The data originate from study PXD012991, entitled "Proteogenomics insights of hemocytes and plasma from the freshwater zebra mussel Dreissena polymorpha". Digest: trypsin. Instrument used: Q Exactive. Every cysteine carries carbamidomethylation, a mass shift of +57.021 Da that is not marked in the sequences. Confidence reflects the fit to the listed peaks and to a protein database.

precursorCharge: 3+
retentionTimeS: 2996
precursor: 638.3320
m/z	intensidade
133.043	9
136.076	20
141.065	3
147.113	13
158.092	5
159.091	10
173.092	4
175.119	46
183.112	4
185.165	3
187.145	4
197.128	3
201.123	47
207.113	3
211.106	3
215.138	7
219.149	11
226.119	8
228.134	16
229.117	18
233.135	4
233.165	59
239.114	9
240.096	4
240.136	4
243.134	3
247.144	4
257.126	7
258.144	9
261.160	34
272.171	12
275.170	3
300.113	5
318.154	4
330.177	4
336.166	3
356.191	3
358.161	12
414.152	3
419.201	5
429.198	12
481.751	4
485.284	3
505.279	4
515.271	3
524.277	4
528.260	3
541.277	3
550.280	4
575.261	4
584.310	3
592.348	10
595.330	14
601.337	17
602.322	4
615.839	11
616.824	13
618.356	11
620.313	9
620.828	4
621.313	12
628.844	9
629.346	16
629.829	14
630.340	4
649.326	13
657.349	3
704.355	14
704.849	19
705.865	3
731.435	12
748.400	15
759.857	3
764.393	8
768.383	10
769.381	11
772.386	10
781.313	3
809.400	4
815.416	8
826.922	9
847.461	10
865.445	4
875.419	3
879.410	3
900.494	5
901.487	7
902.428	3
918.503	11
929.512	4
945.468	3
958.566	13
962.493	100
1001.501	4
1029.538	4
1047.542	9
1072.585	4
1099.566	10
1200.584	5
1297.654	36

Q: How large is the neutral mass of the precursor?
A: With 1.00728 as the proton mass, (m/z − 1.00728) × 3 = 1911.974 Da.

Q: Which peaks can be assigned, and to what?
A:
ion	m/z
Y immonium	136.08
y(1)-NH3	158.09
y(1)	175.12
int SL-H2O	183.11
int SL	201.12
int LE-CO	215.14
int FV-CO	219.15
int QP	226.12
int VQ	228.13
a(2)	233.17
int TH	239.11
int LE	243.13
int FV	247.14
int QQ	257.13
b(2)	261.16
int PTH-H2O	318.15
int PTH	336.17
int VQQ	356.19
y(8)++	481.75
y(9)-H2O++	541.28
y(9)++	550.28
y(5)-NH3	584.31
y(5)	601.34
y(11)++	649.33
y(12)-H2O++	704.36
y(12)-NH3++	704.85
y(6)	764.39
y(13)-H2O++	768.38
y(14)++	826.92
y(7)	865.45
y(8)-NH3	945.47
y(8)	962.49
y(11)	1297.65

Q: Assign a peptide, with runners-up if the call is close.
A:
1) IFVQQPTHPTYPSLER 90%

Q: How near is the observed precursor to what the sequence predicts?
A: Error in ppm: -5.3 (calculated m/z 638.3354).

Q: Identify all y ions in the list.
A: y1, y5, y6, y7, y8, y9, y11 and y14.

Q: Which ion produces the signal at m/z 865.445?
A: m/z 865.445 corresponds to y(7), i.e. the last 7 residues (TYPSLER), charge 1+.

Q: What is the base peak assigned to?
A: The ion observed at m/z 962.493 is y(8). It represents the last 8 residues (PTYPSLER), charge 1+.